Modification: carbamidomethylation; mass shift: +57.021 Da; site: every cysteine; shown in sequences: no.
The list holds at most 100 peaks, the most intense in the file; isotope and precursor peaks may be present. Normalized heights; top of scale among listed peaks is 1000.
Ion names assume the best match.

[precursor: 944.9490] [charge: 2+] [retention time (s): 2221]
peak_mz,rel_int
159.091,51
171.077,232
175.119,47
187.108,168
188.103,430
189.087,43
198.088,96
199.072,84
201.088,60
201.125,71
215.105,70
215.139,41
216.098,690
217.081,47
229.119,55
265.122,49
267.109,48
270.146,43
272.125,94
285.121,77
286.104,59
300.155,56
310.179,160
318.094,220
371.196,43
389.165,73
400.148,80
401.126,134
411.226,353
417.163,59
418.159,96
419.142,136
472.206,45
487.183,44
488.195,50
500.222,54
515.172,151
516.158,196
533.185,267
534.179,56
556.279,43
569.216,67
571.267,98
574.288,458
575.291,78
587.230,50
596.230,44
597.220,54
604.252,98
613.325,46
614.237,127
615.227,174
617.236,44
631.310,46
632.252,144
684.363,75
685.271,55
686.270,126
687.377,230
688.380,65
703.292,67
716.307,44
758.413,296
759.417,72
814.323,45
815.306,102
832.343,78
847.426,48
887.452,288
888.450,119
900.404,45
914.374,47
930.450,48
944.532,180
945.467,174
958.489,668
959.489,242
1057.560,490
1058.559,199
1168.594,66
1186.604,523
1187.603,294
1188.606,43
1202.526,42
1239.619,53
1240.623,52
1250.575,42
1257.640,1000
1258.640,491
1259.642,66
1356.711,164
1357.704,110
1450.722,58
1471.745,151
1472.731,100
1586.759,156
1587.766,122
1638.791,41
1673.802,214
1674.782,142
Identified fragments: 310.179 y2; 411.226 y3; 574.288 y4; 687.377 y5; 758.413 y6; 887.452 y7; 958.489 y8; 1057.560 y9; 1186.604 y10; 1257.640 y11; 1356.711 y12; 1471.745 y13; 1586.759 y14; 1673.802 y15; 216.098 b2; 418.159 b4; 533.185 b5; 632.252 b6; 703.292 b7; 832.343 b8; 1202.526 b12; 556.279 y4-H2O; 1168.594 y10-H2O; 1239.619 y11-H2O; 198.088 b2-H2O; 199.072 b2-NH3; 285.121 b3-H2O; 286.104 b3-NH3; 400.148 b4-H2O; 401.126 b4-NH3; 515.172 b5-H2O; 516.158 b5-NH3; 614.237 b6-H2O; 615.227 b6-NH3; 685.271 b7-H2O; 686.270 b7-NH3; 814.323 b8-H2O; 815.306 b8-NH3; 914.374 b9-NH3; 188.103 a2; 171.077 int TS-H2O; 187.108 int DV-CO; 189.087 int TS; 201.088 int AE; 201.125 int EV-CO; 215.105 int DV; 229.119 int EV; 265.122 int YT; 272.125 int AEA; 300.155 int VAE; 318.094 int SDD; 371.196 int AEVA; 417.163 int SDDV; 419.142 int TSDD; 575.291 y4 isotope; 688.380 y5 isotope; 759.417 y6 isotope; 888.450 y7 isotope; 959.489 y8 isotope; 1058.559 y9 isotope; 1187.603 y10 isotope; 1188.606 y10 2nd isotope; 1240.623 y11-H2O isotope; 1258.640 y11 isotope; 1259.642 y11 2nd isotope; 1357.704 y12 isotope; 1587.766 y14 isotope
Candidate: NTSDDVAEVAEALYTYK (confidence 0.99)
PTMs: none
Monoisotopic mass: 1887.8738 Da
Share of listed intensity explained: 85%
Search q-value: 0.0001
Stretches of unproven order: N1-T2, Y16-K17

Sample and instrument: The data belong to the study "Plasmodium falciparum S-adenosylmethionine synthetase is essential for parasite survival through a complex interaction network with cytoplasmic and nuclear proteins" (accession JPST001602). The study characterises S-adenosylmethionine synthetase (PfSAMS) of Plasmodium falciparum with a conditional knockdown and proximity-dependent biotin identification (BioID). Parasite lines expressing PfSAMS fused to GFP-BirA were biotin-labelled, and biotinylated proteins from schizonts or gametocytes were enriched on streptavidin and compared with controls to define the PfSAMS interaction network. Sample details: organism: Plasmodium falciparum; strain: NF54; extract: streptavidin pull-down of biotinylated proteins; method: nanoLC-MS/MS Orbitrap Exploris 480 DDA positive mode. Digested with trypsin. The technique used to fragment the peptides was HCD.